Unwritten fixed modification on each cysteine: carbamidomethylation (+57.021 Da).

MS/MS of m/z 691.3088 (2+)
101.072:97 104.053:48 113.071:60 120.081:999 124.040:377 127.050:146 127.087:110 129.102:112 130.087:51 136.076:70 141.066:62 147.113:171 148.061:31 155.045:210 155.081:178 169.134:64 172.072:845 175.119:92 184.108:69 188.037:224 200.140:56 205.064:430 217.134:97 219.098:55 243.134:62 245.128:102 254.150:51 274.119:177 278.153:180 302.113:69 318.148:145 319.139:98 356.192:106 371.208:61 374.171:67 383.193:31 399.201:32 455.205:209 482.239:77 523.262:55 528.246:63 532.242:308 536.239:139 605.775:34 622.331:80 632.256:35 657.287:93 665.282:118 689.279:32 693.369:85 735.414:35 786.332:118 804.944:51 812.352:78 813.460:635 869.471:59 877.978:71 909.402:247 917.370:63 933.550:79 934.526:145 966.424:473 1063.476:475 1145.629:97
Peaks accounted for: 147.113: y1 +K; 278.153: y2 +M; 536.239: y4 +EE; 665.282: y5 +E; 812.352: y6 +F; 909.402: y7 +P; 455.205: y7^2; 966.424: y8 +G; 1063.476: y9 +P; 532.242: y9^2; 605.775: y10^2 +F; 172.072: b2 +GN; 319.139: b3 +F; 129.102: y1-H2O; 130.087: y1-NH3; 155.045: b2-NH3; 302.113: b3-NH3; 127.087: int PG-CO; 155.081: int PG; 217.134: int FP-CO; 245.128: int FP; 374.171: int PFE; 399.201: int FPGP; 528.246: int PGPFE; 632.256: int PFEEE; 657.287: int PGPFEE; 104.053: immonium M; 120.081: immonium F
Match: GNFPGPFEEEMK
Certainty: firm, 99%
Modifications: none
Share of listed intensity explained: 58%
Cleavages seen: 9 of 11
Source protein: Acid ceramidase (ASAH1, Q13510)
Specificity: one end was not made by the enzyme

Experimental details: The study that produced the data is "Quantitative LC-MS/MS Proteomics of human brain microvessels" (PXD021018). Sampled organism(s): Homo sapiens. Sample details: material: brain microvessels; extract: tryptic peptides (FASP). Digestion of the proteins employed trypsin. Fragmentation was carried out by HCD, with Q Exactive HF as the instrument.